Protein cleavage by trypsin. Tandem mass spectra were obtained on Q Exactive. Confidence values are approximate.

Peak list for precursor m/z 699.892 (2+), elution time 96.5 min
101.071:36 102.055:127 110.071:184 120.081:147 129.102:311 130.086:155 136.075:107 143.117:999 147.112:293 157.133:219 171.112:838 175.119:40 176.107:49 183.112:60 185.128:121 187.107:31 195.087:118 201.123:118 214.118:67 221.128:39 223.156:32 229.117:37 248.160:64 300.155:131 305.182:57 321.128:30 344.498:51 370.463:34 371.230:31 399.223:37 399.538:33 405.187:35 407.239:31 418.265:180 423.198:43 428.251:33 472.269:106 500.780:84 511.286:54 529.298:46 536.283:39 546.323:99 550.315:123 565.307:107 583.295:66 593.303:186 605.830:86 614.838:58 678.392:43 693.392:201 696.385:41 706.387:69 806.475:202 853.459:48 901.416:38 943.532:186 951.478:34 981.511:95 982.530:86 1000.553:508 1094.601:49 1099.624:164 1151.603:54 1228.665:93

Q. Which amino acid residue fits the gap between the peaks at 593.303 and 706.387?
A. The separation is 113.084, consistent with leucine or isoleucine (L/I) at residue mass 113.084.

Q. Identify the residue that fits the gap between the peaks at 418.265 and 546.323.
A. gap=128.058; residue=glutamine (Q); residue mass=128.059

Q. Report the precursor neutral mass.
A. With 1.00728 as the proton mass, (m/z − 1.00728) × 2 = 1397.769 Da.

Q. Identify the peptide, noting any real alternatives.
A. GIEVGHIFQLGTK
Assignment confidence: 0.99
Lower-ranked matches: none

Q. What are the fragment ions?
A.
| m/z | ion |
|---|---|
| 101.07 | immonium Q |
| 102.06 | immonium E |
| 110.07 | immonium H |
| 120.08 | immonium F |
| 129.10 | y1-18 |
| 130.09 | y1-17 |
| 143.12 | a2 |
| 147.11 | y1 |
| 171.11 | b2 |
| 195.09 | internal-GH |
| 201.12 | internal-EV-28 |
| 229.12 | internal-EV |
| 248.16 | y2 |
| 300.16 | b3 |
| 305.18 | y3 |
| 371.23 | a4 |
| 399.22 | b4 |
| 407.24 | internal-VGHI |
| 418.27 | y4 |
| 423.20 | internal-EVGH |
| 472.27 | y8^2 |
| 500.78 | y9^2 |
| 529.30 | y5-17 |
| 546.32 | y5 |
| 550.32 | y10^2 |
| 565.31 | a6 |
| 593.30 | b6 |
| 605.83 | y11-18^2 |
| 614.84 | y11^2 |
| 678.39 | a7 |
| 693.39 | y6 |
| 706.39 | b7 |
| 806.48 | y7 |
| 853.46 | b8 |
| 943.53 | y8 |
| 981.51 | b9 |
| 1000.55 | y9 |
| 1094.60 | b10 |
| 1099.62 | y10 |
| 1228.67 | y11 |

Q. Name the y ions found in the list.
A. y1, y2, y3, y4, y5, y6, y7, y8, y9, y10 and y11.